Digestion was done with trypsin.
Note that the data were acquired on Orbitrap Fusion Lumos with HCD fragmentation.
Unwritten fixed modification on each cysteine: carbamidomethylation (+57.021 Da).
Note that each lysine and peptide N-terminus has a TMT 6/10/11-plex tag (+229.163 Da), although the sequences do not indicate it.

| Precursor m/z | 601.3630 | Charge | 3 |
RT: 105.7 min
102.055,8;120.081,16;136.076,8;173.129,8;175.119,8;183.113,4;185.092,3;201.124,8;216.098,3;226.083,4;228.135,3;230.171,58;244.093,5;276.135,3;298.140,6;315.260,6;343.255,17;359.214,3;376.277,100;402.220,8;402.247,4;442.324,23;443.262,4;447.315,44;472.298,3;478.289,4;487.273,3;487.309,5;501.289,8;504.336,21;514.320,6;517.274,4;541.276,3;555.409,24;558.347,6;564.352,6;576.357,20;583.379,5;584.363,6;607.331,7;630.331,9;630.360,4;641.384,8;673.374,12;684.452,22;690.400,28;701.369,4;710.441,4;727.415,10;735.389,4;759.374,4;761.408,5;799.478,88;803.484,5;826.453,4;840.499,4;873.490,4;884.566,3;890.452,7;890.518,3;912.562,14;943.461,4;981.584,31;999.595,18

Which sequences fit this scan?
IVLEDLSLNEAK [near certain]

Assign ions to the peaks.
{"102.055": "imm(E)", "173.129": "LS-CO internal", "183.113": "LS-H2O internal", "201.124": "LS internal", "216.098": "NE-CO internal", "226.083": "NE-H2O internal", "228.135": "LN internal", "230.171": "whole tag", "244.093": "NE internal", "315.260": "a1", "343.255": "b1", "376.277": "y1", "402.247": "y5^2", "442.324": "b2", "447.315": "y2", "555.409": "b3", "558.347": "y3-H2O", "576.357": "y3", "673.374": "y4-NH3", "684.452": "b4", "690.400": "y4", "799.478": "b5", "803.484": "y5", "873.490": "y6-NH3", "884.566": "a6", "890.518": "y6", "912.562": "b6", "981.584": "b7-H2O", "999.595": "b7"}

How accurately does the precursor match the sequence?
Since the calculated m/z is 601.3607, the error works out to +3.8 ppm.